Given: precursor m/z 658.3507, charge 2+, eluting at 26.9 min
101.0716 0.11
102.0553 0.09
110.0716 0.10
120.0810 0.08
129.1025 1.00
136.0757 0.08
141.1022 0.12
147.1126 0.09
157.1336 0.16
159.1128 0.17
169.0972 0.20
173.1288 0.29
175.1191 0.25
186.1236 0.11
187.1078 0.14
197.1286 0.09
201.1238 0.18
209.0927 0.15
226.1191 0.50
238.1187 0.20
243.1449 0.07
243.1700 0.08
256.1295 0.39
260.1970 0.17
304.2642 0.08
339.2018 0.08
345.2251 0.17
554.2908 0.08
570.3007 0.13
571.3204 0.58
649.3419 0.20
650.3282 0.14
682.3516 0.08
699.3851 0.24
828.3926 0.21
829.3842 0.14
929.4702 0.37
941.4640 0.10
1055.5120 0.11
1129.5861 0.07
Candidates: {"VSSLTEQPEGIR": "fairly confident, 90%"}
Modified residues: none
Molecular formula: C55H94N16O21
Theoretical neutral mass: 1314.6779 Da
Precursor mass error: +6.8 ppm
Intensity explained: 41%
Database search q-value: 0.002
Observed mass: 1314.687 Da
Peptide ends: one end was not made by the enzyme
Peak identities:
ion	m/z
immonium Q	101.0716
immonium E	102.0553
a2	159.1128
b2-H2O	169.0972
y1	175.1191
b2	187.1078
b3-H2O	256.1295
y3	345.2251
y5-NH3	554.2908
y5	571.3204
precursor-H2O(2+)	649.3419
y6-NH3	682.3516
y6	699.3851
y8	929.4702
y10	1129.5861

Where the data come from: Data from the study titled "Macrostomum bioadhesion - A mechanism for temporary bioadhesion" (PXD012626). The analysed material came from Macrostomum lignano. Recorded for this sample: strain: DV1. Protease used: trypsin. The instrument in this experiment was Q Exactive; ions were fragmented by HCD.